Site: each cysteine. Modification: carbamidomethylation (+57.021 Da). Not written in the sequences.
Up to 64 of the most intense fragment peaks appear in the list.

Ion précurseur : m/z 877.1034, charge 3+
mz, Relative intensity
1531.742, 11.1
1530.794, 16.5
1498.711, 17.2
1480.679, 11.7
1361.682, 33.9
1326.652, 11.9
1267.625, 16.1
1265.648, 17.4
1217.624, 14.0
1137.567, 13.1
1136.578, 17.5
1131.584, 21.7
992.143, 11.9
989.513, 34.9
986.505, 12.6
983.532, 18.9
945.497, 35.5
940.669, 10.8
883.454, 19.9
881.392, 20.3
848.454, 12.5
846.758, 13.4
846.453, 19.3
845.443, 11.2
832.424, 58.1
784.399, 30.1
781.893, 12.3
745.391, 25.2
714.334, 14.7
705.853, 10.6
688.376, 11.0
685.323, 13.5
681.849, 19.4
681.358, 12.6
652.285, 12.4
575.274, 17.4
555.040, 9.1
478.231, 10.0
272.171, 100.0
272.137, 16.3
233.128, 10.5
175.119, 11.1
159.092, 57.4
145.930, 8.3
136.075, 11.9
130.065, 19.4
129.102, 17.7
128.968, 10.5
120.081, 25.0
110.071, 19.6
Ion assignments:
y1 175.119
y2 272.171
y5 575.274
y6 688.376
y7 745.391
y8 832.424
y9 945.497
y10 1131.584
b6 685.323
b7 784.399
b8 883.454
b12 1326.652
b13(2+) 714.334
b14 1498.711
b14-H2O 1480.679
imm(H) 110.071
imm(F) 120.081
imm(W) 159.092
Peptide call: SHEFALVVVNDDTAWLSGLTSDPR (prob. 99%)
Monoisotopic mass: 2628.2820 Da
Share of listed intensity explained: 51%
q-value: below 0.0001
Taxon: Homo sapiens

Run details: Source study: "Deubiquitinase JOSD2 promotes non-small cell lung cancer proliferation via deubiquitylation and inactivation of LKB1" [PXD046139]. The biological material was derived from Homo sapiens. Proteins were digested with trypsin. Peptides were fragmented with HCD and the spectra were recorded on Q Exactive Plus.